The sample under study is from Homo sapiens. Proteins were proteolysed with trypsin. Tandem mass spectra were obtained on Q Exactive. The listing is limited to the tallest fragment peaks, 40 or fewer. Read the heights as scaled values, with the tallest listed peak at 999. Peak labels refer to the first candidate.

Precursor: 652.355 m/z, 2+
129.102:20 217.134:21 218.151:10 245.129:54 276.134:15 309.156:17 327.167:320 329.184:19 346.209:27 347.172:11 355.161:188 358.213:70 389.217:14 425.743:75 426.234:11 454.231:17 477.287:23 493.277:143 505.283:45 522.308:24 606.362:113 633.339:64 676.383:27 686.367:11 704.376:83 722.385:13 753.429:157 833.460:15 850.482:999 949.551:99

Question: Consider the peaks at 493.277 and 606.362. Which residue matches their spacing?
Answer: Here the gap is 113.085, a match for leucine or isoleucine (L/I) with its residue mass of 113.084.

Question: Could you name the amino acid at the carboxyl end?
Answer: K, that is, lysine.

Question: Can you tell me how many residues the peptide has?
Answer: 12 residues in total.

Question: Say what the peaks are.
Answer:
218.151 y(2)
346.209 y(3)
493.277 y(4)
606.362 y(5)
753.429 y(6)
850.482 y(7)
425.743 y(7) 2+
949.551 y(8)
355.161 b(4)
454.231 b(5)
129.102 y(1)-H2O
329.184 y(3)-NH3
833.460 y(7)-NH3
327.167 a(4)
426.234 a(5)
217.134 internal-PF-CO
245.129 internal-PF
276.134 internal-FQ
347.172 internal-FQA
358.213 internal-PFI
389.217 internal-IFQ
505.283 internal-PFIF
633.339 internal-PFIFQ
704.376 internal-PFIFQA

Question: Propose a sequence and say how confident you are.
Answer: [Gln->pyro-Glu]-QSGVVPFIFQAK (99%)

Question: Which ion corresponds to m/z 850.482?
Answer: Assignment for m/z 850.482: y(7), i.e. the last 7 residues (PFIFQAK), charge 1+.

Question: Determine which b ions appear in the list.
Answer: b4 and b5.